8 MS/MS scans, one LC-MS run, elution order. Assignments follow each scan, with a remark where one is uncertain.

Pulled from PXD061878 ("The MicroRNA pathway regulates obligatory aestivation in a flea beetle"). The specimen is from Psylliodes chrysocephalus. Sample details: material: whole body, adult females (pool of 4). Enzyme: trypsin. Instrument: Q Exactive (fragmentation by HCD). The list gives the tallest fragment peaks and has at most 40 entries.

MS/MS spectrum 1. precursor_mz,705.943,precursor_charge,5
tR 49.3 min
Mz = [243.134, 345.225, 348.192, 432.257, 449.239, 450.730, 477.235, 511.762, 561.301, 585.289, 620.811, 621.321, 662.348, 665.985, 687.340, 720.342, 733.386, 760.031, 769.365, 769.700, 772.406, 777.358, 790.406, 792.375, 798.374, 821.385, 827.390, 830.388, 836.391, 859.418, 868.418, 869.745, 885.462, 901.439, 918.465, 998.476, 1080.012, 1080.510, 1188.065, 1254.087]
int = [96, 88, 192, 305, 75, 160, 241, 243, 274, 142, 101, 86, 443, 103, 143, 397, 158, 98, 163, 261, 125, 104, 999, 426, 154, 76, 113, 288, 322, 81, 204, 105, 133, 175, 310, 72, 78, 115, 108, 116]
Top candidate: NVDGRPFVHFAGEATHPYYFSNVQGATESGLR at M+2, probability 0.98
PTMs: none | Explained intensity: 71% | Bonds covered: 16 of 31 | Taxon: Psylliodes chrysocephalus | Neutral mass: 3524.679 Da (M+2 peak)
Identified fragments:
m/z 345.225: y_3
m/z 432.257: y_4
m/z 450.730: y_9-H2O++
m/z 511.762: b_9++
m/z 561.301: y_5
m/z 620.811: b_11++
m/z 662.348: y_6
m/z 665.985: b_18+++
m/z 720.342: b_19+++
m/z 733.386: y_7
m/z 769.365: b_20+++
m/z 769.700: b_20+++ isotope
m/z 790.406: y_8
m/z 798.374: b_21+++
m/z 836.391: b_22+++
m/z 859.418: b_16-H2O++
m/z 868.418: b_16++
m/z 885.462: b_8
m/z 901.439: y_9-NH3
m/z 918.465: y_9
m/z 998.476: b_18++
m/z 1080.012: b_19++
m/z 1080.510: b_19++ isotope
m/z 1188.065: b_21-H2O++
m/z 1254.087: b_22++

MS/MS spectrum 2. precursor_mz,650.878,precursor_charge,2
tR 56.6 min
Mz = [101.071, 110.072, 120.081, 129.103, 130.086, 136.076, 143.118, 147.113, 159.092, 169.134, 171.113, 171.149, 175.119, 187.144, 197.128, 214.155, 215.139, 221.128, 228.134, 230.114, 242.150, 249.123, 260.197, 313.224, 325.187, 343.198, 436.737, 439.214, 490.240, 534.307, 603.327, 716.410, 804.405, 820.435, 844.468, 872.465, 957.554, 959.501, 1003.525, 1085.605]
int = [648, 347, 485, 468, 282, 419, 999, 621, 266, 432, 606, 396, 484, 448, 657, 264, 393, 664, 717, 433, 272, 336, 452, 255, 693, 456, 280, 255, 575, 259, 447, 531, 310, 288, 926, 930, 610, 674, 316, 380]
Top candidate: ITQIQLIWER at M+1, probability 0.99
PTMs: none | Explained intensity: 40% | Bonds covered: 7 of 9 | Taxon: Psylliodes chrysocephalus | Neutral mass: 1299.741 Da (M+1 peak)
Identified fragments:
m/z 101.071: immonium Q
m/z 159.092: immonium W
m/z 175.119: y_1
m/z 187.144: a_2
m/z 197.128: b_2-H2O
m/z 215.139: b_2
m/z 325.187: b_3-H2O
m/z 343.198: b_3
m/z 490.240: y_3
m/z 534.307: y_8-H2O++
m/z 603.327: y_4
m/z 716.410: y_5
m/z 844.468: y_6
m/z 957.554: y_7
m/z 1085.605: y_8

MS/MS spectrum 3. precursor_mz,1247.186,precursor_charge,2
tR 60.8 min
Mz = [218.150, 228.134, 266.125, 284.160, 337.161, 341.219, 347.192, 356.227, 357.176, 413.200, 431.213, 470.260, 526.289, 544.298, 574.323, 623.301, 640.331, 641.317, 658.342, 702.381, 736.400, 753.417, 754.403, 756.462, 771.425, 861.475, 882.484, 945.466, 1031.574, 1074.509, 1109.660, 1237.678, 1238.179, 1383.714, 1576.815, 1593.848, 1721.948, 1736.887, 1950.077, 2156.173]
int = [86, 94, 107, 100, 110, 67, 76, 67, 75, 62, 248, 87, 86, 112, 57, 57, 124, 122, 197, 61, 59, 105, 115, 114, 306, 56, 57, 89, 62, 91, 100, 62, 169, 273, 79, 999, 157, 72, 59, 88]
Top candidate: GHAAPALYAAWVENGLIPAAELKK at M+3, probability 0.60; alternatively another sequence or form, probability 0.40
Neutral mass: 2492.357 Da (M+3 peak)
Identified fragments:
m/z 266.125: b_3
m/z 337.161: b_4
m/z 756.462: y_7

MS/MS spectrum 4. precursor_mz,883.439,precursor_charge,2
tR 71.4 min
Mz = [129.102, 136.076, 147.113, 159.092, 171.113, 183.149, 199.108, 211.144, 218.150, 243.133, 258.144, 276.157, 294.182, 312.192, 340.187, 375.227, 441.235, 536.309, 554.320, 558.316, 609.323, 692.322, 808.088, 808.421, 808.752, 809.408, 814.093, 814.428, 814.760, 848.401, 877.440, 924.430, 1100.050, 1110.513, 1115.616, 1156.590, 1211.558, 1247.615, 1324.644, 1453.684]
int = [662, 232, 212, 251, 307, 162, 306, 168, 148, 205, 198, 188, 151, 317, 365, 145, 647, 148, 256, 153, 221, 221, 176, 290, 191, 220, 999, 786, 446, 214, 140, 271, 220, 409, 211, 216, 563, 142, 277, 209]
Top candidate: TPLELTWDAESFVEK at M+1, probability 0.99
PTMs: none | Explained intensity: 59% | Bonds covered: 11 of 14 | Taxon: Psylliodes chrysocephalus | Neutral mass: 1764.863 Da (M+1 peak)
Identified fragments:
m/z 129.102: y_1-H2O
m/z 147.113: y_1
m/z 159.092: immonium W
m/z 171.113: a_2
m/z 183.149: int PL-CO
m/z 199.108: b_2
m/z 211.144: int PL
m/z 243.133: int LE
m/z 258.144: y_2-H2O
m/z 276.157: y_2
m/z 294.182: b_3-H2O
m/z 312.192: b_3
m/z 340.187: int PLE
m/z 375.227: y_3
m/z 441.235: b_4
m/z 536.309: b_5-H2O
m/z 554.320: b_5
m/z 609.323: y_5
m/z 809.408: y_7
m/z 924.430: y_8
m/z 1110.513: y_9
m/z 1211.558: y_10
m/z 1324.644: y_11
m/z 1453.684: y_12

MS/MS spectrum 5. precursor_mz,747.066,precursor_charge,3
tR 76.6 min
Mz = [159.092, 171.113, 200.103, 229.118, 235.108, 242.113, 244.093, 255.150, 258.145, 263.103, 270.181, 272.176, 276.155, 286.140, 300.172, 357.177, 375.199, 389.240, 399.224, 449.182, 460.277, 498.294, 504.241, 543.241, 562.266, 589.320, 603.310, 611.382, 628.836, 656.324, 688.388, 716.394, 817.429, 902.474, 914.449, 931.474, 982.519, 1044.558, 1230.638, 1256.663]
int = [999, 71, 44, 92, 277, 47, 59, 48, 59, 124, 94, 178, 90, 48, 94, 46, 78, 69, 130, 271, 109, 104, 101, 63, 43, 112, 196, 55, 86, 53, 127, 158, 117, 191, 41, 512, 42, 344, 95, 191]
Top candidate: GLVEVLGDAQPGSIWIVENNK at M+1, probability 0.99
PTMs: none | Explained intensity: 56% | Bonds covered: 11 of 20 | Taxon: Psylliodes chrysocephalus | Neutral mass: 2238.176 Da (M+1 peak)
Identified fragments:
m/z 159.092: immonium W
m/z 171.113: b_2
m/z 200.103: int AQ
m/z 229.118: int VE
m/z 242.113: int PGS
m/z 244.093: int EN
m/z 258.145: int GSI
m/z 270.181: b_3
m/z 272.176: int IW-CO
m/z 286.140: int LGD
m/z 300.172: int IW
m/z 357.177: int LGDA
m/z 375.199: y_3
m/z 399.224: b_4
m/z 498.294: b_5
m/z 504.241: y_4
m/z 603.310: y_5
m/z 611.382: b_6
m/z 628.836: y_11++
m/z 716.394: y_6
m/z 902.474: y_7
m/z 982.519: b_10
m/z 1256.663: y_11

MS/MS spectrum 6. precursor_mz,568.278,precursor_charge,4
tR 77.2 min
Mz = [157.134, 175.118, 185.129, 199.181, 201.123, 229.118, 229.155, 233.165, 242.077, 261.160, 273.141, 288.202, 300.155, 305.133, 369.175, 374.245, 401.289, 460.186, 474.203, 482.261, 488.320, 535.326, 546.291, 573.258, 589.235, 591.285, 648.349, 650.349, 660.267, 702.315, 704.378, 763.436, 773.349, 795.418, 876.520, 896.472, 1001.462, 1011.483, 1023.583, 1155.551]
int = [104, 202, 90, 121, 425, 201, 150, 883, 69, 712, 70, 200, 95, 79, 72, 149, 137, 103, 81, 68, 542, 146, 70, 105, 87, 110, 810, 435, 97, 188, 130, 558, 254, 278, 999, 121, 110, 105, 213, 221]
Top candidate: IAEC(+57.02)VEAIDIGSDTFC(+57.02)SLIR at M+1, probability 0.99
PTMs: carbamidomethylation on C4 and carbamidomethylation on C16 | Explained intensity: 38% | Bonds covered: 14 of 19 | Taxon: Psylliodes chrysocephalus | Neutral mass: 2269.083 Da (M+1 peak)
Identified fragments:
m/z 157.134: a_2
m/z 175.118: y_1
m/z 185.129: b_2
m/z 288.202: y_2
m/z 300.155: int VEA
m/z 401.289: y_3
m/z 460.186: int AEC(+57.02)V
m/z 474.203: b_4
m/z 488.320: y_4
m/z 648.349: y_5
m/z 702.315: b_6
m/z 773.349: b_7
m/z 795.418: y_6
m/z 896.472: y_7
m/z 1001.462: b_9
m/z 1011.483: y_8
m/z 1155.551: y_10

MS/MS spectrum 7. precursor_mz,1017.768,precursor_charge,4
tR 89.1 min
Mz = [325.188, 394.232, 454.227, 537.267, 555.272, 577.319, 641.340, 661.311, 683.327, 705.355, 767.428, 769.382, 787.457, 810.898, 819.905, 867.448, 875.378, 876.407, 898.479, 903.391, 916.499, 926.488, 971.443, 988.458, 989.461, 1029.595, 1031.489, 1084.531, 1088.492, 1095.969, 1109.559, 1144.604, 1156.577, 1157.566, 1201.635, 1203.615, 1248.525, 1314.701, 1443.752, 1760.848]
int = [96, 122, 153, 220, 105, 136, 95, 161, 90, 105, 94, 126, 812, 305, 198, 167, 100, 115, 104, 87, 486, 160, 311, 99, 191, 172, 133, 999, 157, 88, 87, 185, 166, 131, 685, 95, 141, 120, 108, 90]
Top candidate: IGEHLEEYIPNLETLVLTGNQMEELGDIEPLSTLEK at M+1, probability 0.85; alternatively another sequence or form, probability 0.15
PTMs: none | Explained intensity: 62% | Bonds covered: 10 of 35 | Taxon: Psylliodes chrysocephalus | Neutral mass: 4067.043 Da (M+1 peak)
Identified fragments:
m/z 325.188: int IPN
m/z 394.232: y_7++
m/z 454.227: int PNLE
m/z 577.319: y_5
m/z 769.382: b_13++
m/z 787.457: y_7
m/z 810.898: b_14-H2O++
m/z 819.905: b_14++
m/z 867.448: b_15-H2O++
m/z 898.479: y_8-H2O
m/z 916.499: y_8
m/z 971.443: b_8
m/z 1084.531: b_9
m/z 1144.604: y_10
m/z 1201.635: y_11
m/z 1443.752: y_13

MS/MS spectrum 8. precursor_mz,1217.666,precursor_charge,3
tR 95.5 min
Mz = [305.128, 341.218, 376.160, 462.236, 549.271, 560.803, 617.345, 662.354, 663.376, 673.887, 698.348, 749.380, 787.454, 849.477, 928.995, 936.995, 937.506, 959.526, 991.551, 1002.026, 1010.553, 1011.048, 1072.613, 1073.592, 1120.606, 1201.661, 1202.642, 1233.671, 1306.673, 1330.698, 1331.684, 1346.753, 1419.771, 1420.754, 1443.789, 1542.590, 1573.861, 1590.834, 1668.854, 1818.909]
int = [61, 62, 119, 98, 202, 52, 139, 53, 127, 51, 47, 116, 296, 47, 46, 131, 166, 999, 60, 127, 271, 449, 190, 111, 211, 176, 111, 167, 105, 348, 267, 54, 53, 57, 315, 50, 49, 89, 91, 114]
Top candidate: SVPPGLANLTNLEILNLANNFIEELPLSLSSMPK at M+2, probability 0.80; alternatively another sequence or form, probability 0.20
Neutral mass: 3649.976 Da (M+2 peak)
Identified fragments:
m/z 341.218: int ILN
m/z 376.160: int NNF
m/z 462.236: y_4
m/z 549.271: y_5
m/z 662.354: y_6
m/z 749.380: y_7
m/z 849.477: b_9
m/z 959.526: y_9
m/z 1002.026: y_18++
m/z 1072.613: y_10
m/z 1201.661: y_11
m/z 1330.698: y_12
m/z 1419.771: b_14
m/z 1443.789: y_13
m/z 1590.834: y_14
m/z 1818.909: y_16